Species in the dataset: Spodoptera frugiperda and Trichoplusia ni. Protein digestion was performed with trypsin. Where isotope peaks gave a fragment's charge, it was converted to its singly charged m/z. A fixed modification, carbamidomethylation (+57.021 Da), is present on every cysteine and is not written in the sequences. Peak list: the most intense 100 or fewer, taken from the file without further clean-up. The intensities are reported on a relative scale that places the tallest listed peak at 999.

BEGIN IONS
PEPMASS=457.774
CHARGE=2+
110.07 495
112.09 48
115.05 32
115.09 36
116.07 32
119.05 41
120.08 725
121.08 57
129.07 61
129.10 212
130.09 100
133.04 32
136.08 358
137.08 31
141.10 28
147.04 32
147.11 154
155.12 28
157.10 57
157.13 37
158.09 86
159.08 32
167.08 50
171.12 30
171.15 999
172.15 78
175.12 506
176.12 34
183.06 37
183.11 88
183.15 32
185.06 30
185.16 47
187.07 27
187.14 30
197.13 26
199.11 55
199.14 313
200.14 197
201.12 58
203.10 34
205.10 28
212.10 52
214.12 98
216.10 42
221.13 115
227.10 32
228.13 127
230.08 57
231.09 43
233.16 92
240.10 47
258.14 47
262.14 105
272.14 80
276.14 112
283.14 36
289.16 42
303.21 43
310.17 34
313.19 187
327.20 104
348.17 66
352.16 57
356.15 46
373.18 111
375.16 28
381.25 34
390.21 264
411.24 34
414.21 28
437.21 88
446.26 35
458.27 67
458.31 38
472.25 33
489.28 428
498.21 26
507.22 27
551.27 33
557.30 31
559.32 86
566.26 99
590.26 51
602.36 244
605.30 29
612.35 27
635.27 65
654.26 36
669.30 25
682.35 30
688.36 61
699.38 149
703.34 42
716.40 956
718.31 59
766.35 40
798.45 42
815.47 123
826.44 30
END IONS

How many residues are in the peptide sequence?
It has 8 residues.

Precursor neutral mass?
The expression (m/z − 1.00728) × 2 evaluates to 913.533 Da.

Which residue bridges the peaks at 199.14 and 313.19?
The distance between the peaks is 114.05, which fits the residue mass of asparagine (N), 114.04.

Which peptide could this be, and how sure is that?
1. VVNLVTNR - very high

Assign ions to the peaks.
[(112.09, "immonium R-NH3"), (158.09, "y1-NH3"), (171.15, "a2"), (172.15, "a2 13C"), (175.12, "y1"), (176.12, "y1 13C"), (183.11, "internal VT-H2O"), (199.14, "b2"), (200.14, "internal NL-CO"), (201.12, "internal VT"), (214.12, "internal VN"), (216.10, "internal TN"), (228.13, "internal NL"), (272.14, "y2-NH3"), (289.16, "y2"), (313.19, "b3"), (327.20, "internal VNL"), (373.18, "y3-NH3"), (390.21, "y3"), (472.25, "y4-NH3"), (489.28, "y4"), (602.36, "y5"), (699.38, "y6-NH3"), (716.40, "y6"), (798.45, "y7-NH3"), (815.47, "y7")]

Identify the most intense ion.
m/z 171.15: a2, the first 2 residues (VV), charge 1+, minus CO.